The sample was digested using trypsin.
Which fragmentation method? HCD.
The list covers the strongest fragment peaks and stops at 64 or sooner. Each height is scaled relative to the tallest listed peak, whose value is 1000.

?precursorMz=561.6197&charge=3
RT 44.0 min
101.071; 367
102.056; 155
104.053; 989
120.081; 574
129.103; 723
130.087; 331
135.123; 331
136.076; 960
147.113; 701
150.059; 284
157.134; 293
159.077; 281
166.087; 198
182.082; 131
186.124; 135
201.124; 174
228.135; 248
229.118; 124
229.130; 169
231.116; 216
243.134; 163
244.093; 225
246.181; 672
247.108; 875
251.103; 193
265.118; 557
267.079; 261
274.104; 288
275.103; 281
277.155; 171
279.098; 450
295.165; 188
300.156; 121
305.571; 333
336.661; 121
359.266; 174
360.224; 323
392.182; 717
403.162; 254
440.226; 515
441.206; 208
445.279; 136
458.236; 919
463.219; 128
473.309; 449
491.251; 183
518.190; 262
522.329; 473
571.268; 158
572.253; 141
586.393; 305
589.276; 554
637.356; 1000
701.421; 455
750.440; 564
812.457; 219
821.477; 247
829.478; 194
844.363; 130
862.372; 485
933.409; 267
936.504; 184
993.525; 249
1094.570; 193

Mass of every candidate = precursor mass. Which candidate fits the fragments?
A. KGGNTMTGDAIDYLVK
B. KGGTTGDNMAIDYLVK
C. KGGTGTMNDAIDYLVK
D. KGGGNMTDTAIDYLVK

Selected: A, KGGNTMTGDAIDYLVK. The b and y ions that match come to 15 for A, 10 for B, 11 for C and 10 for D.

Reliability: 99%
What each peak is: 104.053 -> immonium M; 129.103 -> y1-H2O; 130.087 -> y1-NH3; 136.076 -> immonium Y; 147.113 -> y1; 159.077 -> int(TG); 186.124 -> b2; 201.124 -> int(ID-CO); 229.118 -> int(ID); 244.093 -> int(GDA); 246.181 -> y2; 251.103 -> int(DY-CO); 274.104 -> int(TGD); 277.155 -> int(YL); 279.098 -> int(DY); 300.156 -> int(DAI); 336.661 -> b7-H2O²⁺; 359.266 -> y3; 392.182 -> int(IDY); 440.226 -> b5-H2O; 441.206 -> b5-NH3; 458.236 -> b5; 463.219 -> int(AIDY); 491.251 -> int(DYLV); 522.329 -> y4; 571.268 -> b6-H2O; 572.253 -> b6-NH3; 589.276 -> b6; 637.356 -> y5; 750.440 -> y6; 821.477 -> y7; 844.363 -> b9-H2O; 862.372 -> b9; 933.409 -> b10; 936.504 -> y8; 993.525 -> y9; 1094.570 -> y10